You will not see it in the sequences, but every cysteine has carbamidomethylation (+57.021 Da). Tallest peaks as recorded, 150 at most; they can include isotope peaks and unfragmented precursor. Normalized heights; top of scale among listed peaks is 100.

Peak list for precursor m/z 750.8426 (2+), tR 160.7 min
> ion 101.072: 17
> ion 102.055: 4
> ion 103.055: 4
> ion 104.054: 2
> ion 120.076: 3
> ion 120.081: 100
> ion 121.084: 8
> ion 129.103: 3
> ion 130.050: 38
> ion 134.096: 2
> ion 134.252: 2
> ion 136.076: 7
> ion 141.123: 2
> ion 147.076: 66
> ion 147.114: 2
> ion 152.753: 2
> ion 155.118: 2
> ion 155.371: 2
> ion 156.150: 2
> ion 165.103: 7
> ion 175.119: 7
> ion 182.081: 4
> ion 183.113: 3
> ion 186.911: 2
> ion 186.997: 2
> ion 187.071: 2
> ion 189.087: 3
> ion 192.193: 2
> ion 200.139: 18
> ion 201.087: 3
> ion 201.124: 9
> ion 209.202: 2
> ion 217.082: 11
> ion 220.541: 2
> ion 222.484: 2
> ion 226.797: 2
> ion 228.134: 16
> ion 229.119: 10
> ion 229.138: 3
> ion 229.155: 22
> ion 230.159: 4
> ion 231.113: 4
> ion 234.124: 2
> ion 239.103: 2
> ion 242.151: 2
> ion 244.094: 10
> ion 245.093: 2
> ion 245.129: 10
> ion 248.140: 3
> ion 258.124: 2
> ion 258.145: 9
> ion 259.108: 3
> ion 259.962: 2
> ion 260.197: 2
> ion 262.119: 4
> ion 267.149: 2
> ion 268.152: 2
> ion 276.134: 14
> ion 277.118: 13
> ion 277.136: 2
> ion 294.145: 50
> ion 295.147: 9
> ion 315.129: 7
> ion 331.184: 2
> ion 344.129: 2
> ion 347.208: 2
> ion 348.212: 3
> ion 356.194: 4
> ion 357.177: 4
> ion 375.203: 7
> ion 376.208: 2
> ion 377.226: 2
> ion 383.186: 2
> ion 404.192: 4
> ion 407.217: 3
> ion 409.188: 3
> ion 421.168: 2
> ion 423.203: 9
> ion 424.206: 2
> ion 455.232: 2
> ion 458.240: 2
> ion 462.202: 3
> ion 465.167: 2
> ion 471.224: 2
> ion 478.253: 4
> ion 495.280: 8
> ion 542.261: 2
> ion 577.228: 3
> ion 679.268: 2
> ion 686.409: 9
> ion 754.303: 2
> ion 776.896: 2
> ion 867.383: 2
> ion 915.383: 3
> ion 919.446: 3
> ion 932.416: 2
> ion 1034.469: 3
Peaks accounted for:
y1 +Q 147.076
y2 +F 294.145
b2 +NL 228.134
b3 +Q 356.194
b4 +D 471.224
b5 +A 542.261
b8 +ENF 932.416
y1-17 130.050
y2-18 276.134
y2-17 277.118
y3-18 404.192
b8-17 915.383
a2 200.139
internal-DA 187.071
internal-AE 201.087
internal-NF-28 234.124
internal-LQ 242.151
internal-QD 244.094
internal-NF 262.119
internal-FF-28 267.149
internal-FF 295.147
internal-QDA 315.129
internal-LQD 357.177
internal-NFF 409.188
internal-FFQ 423.203
internal-AENF 462.202
Q immonium 101.072
E immonium 102.055
F immonium 120.081
F immonium isotope 121.084
b2 isotope 229.138
y2-18 isotope 277.136
internal-FFQ isotope 424.206
Best hit: NLQDAENFFQFQ (0.99)
Molecular formula: C68H93N17O22
Precursor mass error: +1.7 ppm
Intensity explained: 64%
Bond coverage: 7 of 11
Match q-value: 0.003
From protein: Spectrin beta chain, erythrocytic (SPTB, P11277)
Neutral mass: 1499.671 Da

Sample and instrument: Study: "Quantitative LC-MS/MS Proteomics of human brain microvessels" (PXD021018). The sample was sourced from Homo sapiens. Conditions of this sample: material: brain microvessels; extract: tryptic peptides (FASP). The peptides come from proteins digested with trypsin. How were the spectra acquired? On Q Exactive HF, using HCD.